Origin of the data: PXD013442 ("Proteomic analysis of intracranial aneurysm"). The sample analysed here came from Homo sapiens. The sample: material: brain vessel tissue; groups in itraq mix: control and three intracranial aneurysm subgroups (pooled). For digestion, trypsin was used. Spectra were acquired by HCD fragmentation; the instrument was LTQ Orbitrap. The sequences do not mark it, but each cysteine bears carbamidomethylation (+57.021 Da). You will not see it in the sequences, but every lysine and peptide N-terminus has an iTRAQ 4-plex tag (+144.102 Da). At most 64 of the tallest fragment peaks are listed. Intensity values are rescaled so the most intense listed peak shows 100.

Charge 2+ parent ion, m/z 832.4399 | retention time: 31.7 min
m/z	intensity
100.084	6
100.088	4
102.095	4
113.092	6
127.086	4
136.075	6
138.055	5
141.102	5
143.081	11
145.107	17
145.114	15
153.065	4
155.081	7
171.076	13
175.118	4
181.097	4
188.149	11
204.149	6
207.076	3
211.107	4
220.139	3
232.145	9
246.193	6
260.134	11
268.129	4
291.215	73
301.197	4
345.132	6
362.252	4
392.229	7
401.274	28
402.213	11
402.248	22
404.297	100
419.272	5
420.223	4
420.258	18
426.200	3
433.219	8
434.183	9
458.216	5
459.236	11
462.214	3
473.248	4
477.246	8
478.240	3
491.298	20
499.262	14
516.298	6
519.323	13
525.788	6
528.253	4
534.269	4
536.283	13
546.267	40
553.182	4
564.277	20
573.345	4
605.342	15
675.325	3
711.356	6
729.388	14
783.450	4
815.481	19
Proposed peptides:
#1 SSTGSPTSPLNAEK (0.99)
Mods: only the fixed ones
Mass error: -0.9 ppm
Bond coverage: 9 of 13
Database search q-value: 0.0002
Protein's organism: Homo sapiens
Precursor neutral mass: 1662.865 Da
Order taken from the database: S2-T3, P6-S8, P9-L10
Labelled peaks: 204.149 -> a1 | 232.145 -> b1 | 291.215 -> y1 | 392.229 -> a3 | 402.213 -> b3-18 | 402.248 -> y2-18 | 420.223 -> b3 | 420.258 -> y2 | 459.236 -> b4-18 | 477.246 -> b4 | 491.298 -> y3 | 536.283 -> a5 | 546.267 -> b5-18 | 564.277 -> b5 | 605.342 -> y4 | 815.481 -> y6